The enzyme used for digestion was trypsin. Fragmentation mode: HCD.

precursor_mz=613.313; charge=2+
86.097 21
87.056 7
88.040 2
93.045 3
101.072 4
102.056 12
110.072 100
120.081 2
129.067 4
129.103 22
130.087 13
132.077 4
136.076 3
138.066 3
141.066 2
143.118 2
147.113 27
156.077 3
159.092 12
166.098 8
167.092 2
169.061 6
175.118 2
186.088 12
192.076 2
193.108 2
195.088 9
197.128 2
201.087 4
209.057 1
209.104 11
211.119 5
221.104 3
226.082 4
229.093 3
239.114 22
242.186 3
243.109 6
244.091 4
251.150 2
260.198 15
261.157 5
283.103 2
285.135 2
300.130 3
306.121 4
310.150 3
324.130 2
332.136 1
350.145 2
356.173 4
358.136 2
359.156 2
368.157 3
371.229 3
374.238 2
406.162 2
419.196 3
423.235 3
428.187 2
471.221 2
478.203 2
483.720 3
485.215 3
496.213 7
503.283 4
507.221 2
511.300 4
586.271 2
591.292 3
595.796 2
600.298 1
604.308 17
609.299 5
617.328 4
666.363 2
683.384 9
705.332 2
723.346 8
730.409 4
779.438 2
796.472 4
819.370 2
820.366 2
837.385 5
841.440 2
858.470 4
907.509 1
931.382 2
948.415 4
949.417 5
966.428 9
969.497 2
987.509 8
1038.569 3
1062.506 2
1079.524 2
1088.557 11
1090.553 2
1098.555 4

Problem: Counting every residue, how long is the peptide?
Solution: Number of residues: 10.

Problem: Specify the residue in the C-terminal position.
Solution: K = lysine.

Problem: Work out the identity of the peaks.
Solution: 147.113 y1 +K; 260.198 y2 +L; 503.283 y4 +NE; 617.328 y5 +N; 730.409 y6 +L; 858.470 y7 +Q; 987.509 y8 +E; 1088.557 y9 +T; 239.114 b2 +HT; 368.157 b3 +E; 496.213 b4 +Q; 609.299 b5 +L; 723.346 b6 +N; 837.385 b7 +N; 419.196 b7²⁺; 966.428 b8 +E; 483.720 b8²⁺; 1079.524 b9 +L; 129.103 y1-H2O; 130.087 y1-NH3; 242.186 y2-H2O; 371.229 y3-H2O; 600.298 y5-NH3; 841.440 y7-NH3; 969.497 y8-H2O; 221.104 b2-H2O; 350.145 b3-H2O; 478.203 b4-H2O; 591.292 b5-H2O; 705.332 b6-H2O; 819.370 b7-H2O; 820.366 b7-NH3; 948.415 b8-H2O; 211.119 a2; 604.308 p-H2O²⁺; 226.082 int NE-H2O; 229.093 int NN; 244.091 int NE; 358.136 int NNE; 359.156 int TEQ; 471.221 int LNNE; 86.097 Imm-L/I; 87.056 Imm-N; 101.072 Imm-Q; 102.056 Imm-E; 110.072 Imm-H; 949.417 b8-H2O iso1

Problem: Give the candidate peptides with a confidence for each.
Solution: {"HTEQLNNELK": 0.99}

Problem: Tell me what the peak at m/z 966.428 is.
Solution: For m/z 966.428, the assignment is b8: the first 8 residues (HTEQLNNE), charge 1+.

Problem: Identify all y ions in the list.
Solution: y1, y2, y4, y5, y6, y7, y8 and y9.